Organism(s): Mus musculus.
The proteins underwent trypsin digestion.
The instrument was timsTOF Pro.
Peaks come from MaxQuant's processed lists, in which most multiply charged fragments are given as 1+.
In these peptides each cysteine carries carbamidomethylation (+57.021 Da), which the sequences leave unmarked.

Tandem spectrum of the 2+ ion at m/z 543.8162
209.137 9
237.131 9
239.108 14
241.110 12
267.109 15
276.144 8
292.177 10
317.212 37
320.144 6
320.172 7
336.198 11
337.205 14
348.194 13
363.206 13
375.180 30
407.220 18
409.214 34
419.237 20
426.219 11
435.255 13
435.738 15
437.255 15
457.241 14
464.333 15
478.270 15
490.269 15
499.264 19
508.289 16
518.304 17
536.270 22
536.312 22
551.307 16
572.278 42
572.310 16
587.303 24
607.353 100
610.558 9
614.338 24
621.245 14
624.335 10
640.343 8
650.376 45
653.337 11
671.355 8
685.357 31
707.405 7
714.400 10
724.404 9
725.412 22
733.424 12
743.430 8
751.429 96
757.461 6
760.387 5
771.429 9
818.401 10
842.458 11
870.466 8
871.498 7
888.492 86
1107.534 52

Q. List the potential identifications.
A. VVHTVAYLGK (very strong)

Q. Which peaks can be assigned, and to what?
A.
- internal-VH-28, 209.14
- internal-VH, 237.13
- y3, 317.21
- b3, 336.20
- internal-HTVA, 409.21
- b4-18, 419.24
- y8-18^2, 435.74
- b4, 437.26
- b5-18, 518.30
- b5, 536.31
- y5, 551.31
- b6, 607.35
- y6, 650.38
- y7-18, 733.42
- y7, 751.43
- y8-18, 870.47
- y8, 888.49

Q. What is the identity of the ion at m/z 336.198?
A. It is b3 at m/z 336.198: the first 3 residues (VVH), charge 1+.